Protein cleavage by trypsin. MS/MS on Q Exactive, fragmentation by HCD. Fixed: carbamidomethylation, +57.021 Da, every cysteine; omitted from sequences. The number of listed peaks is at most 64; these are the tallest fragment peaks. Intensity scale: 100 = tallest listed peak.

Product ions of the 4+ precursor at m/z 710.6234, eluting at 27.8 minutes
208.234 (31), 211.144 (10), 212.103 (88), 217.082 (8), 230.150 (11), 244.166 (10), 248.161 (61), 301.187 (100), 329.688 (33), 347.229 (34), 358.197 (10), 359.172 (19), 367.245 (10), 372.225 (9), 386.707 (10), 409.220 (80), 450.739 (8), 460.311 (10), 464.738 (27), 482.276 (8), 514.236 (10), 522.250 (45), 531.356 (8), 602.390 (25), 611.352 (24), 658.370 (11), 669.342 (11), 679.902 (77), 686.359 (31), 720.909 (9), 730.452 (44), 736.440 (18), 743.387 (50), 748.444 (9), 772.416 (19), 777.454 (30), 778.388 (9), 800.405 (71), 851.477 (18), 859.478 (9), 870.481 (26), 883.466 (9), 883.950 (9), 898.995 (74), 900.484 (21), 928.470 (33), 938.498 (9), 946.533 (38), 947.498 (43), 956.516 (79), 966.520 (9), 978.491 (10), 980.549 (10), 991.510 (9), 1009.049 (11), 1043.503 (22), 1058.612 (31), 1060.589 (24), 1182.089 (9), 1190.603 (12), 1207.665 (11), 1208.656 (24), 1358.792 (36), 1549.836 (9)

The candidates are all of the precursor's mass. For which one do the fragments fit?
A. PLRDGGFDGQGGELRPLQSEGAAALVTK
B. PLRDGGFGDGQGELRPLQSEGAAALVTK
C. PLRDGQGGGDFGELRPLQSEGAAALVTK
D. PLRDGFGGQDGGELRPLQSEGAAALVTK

Selected: D, PLRDGFGGQDGGELRPLQSEGAAALVTK. b and y ions matched: 22 for A, 20 for B, 18 for C and 27 for D.

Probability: 0.99
Peaks accounted for:
y2 +TK 248.16
y3 +V 347.23
y4 +L 460.31
y5 +A 531.36
y6 +A 602.39
y8 +GA 730.45
y9 +E 859.48
y10 +S 946.53
y14^2+ 720.91
y15^2+ +L 777.45
y17^2+ +GE 870.48
y18^2+ +G 899.00
y19^2+ +D 956.52
b2 +PL 211.14
b3 +R 367.25
b4 +D 482.28
b6 +GF 686.36
b7 +G 743.39
b8 +G 800.41
b9 +Q 928.47
b9^2+ 464.74
b10 +D 1043.50
b10^2+ 522.25
b15^2+ 778.39
b17^2+ +PL 883.47
b18^2+ +Q 947.50
b24^2+ 1190.60
y2-H2O 230.15
b6-NH3 669.34
b24-NH3^2+ 1182.09
a6 658.37
a8 772.42
int SE 217.08